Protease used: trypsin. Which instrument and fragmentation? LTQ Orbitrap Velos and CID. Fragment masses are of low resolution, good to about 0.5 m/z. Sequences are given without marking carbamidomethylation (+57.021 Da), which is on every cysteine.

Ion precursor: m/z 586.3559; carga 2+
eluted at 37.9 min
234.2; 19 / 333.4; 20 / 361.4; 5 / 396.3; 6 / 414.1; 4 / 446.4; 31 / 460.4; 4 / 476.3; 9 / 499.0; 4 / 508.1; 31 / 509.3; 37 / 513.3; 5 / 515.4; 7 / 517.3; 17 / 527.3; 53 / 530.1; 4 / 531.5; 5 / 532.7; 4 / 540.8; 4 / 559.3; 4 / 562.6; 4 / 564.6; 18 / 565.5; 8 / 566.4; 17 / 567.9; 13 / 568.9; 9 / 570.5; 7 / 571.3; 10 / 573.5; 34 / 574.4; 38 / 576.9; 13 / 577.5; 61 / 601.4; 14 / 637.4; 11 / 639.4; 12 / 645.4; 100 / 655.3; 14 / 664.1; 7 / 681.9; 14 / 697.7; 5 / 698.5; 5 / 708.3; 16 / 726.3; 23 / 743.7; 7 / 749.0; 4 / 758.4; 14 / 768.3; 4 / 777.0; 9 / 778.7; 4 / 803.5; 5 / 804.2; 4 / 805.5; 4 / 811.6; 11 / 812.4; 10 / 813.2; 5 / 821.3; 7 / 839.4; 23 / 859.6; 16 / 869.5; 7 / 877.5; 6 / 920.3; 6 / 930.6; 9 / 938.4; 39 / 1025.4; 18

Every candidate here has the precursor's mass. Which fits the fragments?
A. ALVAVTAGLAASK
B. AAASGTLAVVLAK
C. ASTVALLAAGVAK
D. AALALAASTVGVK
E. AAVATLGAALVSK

Final answer: E, AAVATLGAALVSK.

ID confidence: high
Fragment matches:
y2 234.2
y3 333.4
b5-H2O 396.3
b5 414.1
y4 446.4
b6-H2O 509.3
y11²⁺ 515.4
y5 517.3
b6 527.3
b7-H2O 566.4
y6-NH3 571.3
precursor-H2O²⁺ 577.5
b8-H2O 637.4
y7 645.4
b8 655.3
a9 698.5
b9-H2O 708.3
b9 726.3
y8 758.4
b10-H2O 821.3
b10 839.4
y9 859.6
y10 930.6
b11 938.4
b12 1025.4